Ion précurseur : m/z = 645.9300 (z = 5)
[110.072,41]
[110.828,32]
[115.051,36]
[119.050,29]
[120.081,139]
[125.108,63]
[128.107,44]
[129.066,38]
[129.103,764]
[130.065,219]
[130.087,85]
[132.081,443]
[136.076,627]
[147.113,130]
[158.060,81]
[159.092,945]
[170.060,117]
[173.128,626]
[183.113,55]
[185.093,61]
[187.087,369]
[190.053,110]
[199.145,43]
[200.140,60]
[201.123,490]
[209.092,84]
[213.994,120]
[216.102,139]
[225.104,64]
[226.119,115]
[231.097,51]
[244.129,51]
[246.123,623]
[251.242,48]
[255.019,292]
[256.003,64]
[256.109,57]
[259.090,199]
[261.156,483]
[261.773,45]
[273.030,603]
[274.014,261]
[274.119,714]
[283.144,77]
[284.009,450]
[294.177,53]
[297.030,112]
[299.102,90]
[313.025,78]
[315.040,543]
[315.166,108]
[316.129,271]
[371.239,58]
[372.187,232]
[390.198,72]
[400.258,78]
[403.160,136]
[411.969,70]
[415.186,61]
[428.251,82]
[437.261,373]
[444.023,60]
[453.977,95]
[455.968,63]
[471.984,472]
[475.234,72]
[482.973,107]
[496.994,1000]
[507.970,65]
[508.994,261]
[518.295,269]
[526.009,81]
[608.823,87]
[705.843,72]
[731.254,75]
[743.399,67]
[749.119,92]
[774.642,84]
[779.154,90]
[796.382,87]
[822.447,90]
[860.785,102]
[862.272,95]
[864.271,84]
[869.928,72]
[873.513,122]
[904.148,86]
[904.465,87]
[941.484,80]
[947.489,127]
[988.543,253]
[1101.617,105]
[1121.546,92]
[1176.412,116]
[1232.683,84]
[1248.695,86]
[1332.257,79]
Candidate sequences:
  ISWEMDSKSKDRITHYFIDLNKKENK, 90%
Elemental formula: C143H225N39O44S | Monoisotopic mass: 3224.6288 Da | Mass error: -4.7 ppm | Bonds covered: 9 of 25 | Source protein: Phytanoyl-CoA hydroxylase-interacting protein-like (PHYHIPL, Q96FC7) | Taxon: Homo sapiens | Neutral mass: 3224.614 Da | Residues whose order the peaks leave open: I1-S2, W3-Y16, L20-K22
Peaks accounted for: 110.072 = imm H | 120.081 = imm F | 129.103 = y(1)-H2O | 130.087 = y(1)-NH3 | 136.076 = imm Y | 147.113 = y(1) | 159.092 = imm W | 173.128 = a(2) | 183.113 = b(2)-H2O | 187.087 = y(3)-NH3++ | 201.123 = b(2) | 244.129 = y(2)-NH3 | 261.156 = y(2) | 371.239 = int(RIT) | 372.187 = y(3)-H2O | 390.198 = y(3) | 403.160 = int(SWE) | 428.251 = y(7)-H2O++ | 437.261 = y(7)++ | 518.295 = y(4) | 743.399 = y(6)-NH3 | 873.513 = y(7) | 988.543 = y(8) | 1101.617 = y(9) | 1248.695 = y(10)

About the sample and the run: The biological material was derived from Homo sapiens. The peptides result from digestion with trypsin. The experiment used HCD for fragmentation.